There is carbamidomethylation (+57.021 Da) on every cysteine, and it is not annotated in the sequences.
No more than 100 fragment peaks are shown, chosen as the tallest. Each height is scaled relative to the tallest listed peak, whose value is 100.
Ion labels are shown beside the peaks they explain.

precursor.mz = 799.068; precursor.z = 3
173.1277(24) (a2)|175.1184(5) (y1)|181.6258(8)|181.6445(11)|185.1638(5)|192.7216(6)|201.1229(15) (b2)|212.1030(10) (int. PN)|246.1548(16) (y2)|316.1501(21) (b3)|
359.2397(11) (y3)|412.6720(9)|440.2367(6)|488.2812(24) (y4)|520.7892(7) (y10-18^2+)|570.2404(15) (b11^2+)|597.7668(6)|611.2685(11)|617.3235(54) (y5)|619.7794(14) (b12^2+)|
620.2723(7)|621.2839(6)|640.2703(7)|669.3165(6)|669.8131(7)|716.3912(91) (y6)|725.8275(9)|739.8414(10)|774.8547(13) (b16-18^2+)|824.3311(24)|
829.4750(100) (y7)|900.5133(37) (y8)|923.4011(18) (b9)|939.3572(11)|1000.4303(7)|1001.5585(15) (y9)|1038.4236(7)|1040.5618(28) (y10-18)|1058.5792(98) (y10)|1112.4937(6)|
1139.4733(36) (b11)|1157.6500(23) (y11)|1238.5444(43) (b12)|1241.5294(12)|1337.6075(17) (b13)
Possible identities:
#1 SLDPNGHMATDVVGTALVEELAR [0.99]
PTMs: none
Formula: C101H167N29O36S
Bond coverage: 15 of 22
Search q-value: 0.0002
From protein: Vacuolar aminopeptidase 1 (APE1, P14904)
Protein's organism: Saccharomyces cerevisiae
Measured neutral mass: 2394.182 Da
Peptide ends: one end was not made by the enzyme
Order taken from the database: S1-L2, P4-A9, T10-D11

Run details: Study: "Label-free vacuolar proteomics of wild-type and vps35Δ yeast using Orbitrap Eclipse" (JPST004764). Sample origin: Saccharomyces cerevisiae. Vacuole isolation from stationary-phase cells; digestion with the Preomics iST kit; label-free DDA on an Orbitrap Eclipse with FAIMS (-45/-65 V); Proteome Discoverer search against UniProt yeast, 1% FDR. The sample: strain: BY4741; material: isolated vacuoles; genotype: wild type; time: stationary phase. Digestion: trypsin. The instrument in this experiment was Orbitrap Eclipse; ions were fragmented by HCD.